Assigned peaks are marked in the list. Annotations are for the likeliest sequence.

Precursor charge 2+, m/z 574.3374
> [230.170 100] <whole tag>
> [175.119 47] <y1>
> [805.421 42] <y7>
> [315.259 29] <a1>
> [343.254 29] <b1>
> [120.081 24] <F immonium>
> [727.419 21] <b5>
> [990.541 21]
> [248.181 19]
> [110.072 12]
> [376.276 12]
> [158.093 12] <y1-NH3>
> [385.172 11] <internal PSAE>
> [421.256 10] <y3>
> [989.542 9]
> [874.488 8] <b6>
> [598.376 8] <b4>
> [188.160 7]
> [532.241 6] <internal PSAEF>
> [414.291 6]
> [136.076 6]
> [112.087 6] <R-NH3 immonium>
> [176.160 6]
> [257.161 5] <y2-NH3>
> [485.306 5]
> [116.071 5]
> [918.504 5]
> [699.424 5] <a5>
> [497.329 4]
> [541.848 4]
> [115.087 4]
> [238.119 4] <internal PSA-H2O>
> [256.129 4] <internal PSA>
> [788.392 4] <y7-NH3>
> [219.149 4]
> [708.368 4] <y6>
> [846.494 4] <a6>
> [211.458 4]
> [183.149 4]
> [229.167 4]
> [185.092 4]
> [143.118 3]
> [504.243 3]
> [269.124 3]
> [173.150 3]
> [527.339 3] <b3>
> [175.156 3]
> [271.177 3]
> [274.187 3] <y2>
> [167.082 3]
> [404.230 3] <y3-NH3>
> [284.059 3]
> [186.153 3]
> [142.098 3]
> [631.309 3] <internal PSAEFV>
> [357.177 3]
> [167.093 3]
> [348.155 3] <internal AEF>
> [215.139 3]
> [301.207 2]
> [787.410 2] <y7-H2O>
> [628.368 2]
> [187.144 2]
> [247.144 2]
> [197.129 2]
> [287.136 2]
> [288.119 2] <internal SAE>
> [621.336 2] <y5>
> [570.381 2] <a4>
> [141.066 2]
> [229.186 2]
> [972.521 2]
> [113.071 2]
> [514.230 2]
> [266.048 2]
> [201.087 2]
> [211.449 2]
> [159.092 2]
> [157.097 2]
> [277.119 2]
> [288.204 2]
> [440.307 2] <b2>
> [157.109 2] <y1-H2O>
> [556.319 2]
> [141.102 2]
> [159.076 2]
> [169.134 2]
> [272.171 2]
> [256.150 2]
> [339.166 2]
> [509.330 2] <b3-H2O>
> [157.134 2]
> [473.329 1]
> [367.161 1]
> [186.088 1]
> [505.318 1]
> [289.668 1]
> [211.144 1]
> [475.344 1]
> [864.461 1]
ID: [TMT6plex]-LPSAEFVR [almost certain, 99%]
Modifications: a TMT 6/10/11-plex tag on the N-terminus
Elemental formula: C50[13C]4H87N12[15N]O14
Calculated mass: 1146.6600 Da
Mass error: +0.2 ppm
Share of listed intensity explained: 63%
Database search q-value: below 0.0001
Species: Synechococcus elongatus
Precursor neutral mass: 1146.660 Da
Order not shown by the fragments: none

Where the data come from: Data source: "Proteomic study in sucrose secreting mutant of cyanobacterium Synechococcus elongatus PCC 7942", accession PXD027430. In terms of species, the sample is from Synechococcus elongatus PCC 7942 = FACHB-805. Sample details: strain: PCC 7942. The proteins underwent trypsin digestion. Measured on Q Exactive HF.